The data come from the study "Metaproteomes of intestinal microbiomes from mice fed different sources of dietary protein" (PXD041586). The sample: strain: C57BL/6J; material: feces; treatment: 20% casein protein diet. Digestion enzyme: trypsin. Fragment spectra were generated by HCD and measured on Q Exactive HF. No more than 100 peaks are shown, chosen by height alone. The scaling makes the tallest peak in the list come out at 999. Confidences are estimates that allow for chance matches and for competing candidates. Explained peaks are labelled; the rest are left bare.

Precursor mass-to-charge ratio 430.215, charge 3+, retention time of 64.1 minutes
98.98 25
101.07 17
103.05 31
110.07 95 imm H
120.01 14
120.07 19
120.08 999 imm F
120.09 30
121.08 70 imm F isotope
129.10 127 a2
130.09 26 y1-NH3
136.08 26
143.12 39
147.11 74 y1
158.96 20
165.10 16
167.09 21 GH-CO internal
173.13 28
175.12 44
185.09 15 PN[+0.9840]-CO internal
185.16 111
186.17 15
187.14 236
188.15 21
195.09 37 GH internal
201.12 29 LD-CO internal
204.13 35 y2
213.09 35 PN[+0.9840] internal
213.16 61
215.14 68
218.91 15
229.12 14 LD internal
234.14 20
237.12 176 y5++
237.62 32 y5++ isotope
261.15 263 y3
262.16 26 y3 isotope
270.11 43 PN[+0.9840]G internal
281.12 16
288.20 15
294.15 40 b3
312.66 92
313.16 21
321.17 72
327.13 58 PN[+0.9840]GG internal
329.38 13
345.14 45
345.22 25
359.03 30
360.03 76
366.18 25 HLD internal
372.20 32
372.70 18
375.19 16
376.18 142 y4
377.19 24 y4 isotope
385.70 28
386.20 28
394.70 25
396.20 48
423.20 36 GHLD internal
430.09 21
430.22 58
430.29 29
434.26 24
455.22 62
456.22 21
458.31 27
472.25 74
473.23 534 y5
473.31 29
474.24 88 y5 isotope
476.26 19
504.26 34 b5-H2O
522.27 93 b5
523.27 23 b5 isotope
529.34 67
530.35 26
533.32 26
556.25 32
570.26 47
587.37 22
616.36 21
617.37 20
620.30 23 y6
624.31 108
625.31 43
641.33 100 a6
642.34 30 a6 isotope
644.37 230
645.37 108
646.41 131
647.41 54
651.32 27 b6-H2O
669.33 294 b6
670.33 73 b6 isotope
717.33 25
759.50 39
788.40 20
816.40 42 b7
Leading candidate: VGHLDFFPN[+0.9840]GGK
Certainty: 99%
Share of listed intensity explained: 57%
Residues whose order the peaks leave open: V1-H3, L4-D5